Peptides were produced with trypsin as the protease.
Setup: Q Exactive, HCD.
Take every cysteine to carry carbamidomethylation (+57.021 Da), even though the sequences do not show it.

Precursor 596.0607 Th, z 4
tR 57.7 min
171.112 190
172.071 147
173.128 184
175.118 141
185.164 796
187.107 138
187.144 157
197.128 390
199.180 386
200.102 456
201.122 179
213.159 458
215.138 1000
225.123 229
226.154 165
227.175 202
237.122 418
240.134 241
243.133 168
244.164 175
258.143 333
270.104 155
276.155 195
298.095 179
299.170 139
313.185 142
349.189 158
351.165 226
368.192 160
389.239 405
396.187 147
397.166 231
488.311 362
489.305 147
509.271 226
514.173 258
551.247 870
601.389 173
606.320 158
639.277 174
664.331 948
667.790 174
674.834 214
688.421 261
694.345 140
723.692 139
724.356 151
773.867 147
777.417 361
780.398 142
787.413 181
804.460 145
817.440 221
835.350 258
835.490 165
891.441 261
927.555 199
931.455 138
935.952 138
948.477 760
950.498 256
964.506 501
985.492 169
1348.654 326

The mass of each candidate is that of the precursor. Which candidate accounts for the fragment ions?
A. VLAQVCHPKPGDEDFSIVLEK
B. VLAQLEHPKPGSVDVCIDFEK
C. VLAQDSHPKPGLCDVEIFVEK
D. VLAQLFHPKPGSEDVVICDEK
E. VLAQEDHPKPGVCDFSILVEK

Answer: A (VLAQVCHPKPGDEDFSIVLEK).

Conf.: high
Fragment assignments: 185.164: a2, 213.159: b2, 258.143: y2-H2O, 276.155: y2, 299.170: int(AQV), 313.185: int(LAQ), 389.239: y3, 397.166: int(VCH), 488.311: y4, 514.173: int(PGDED), 601.389: y5, 674.834: y12++, 688.421: y6, 723.692: y19+++, 773.867: b14++, 787.413: y14++, 835.490: y7, 935.952: y16++, 985.492: y17++, 1348.654: y12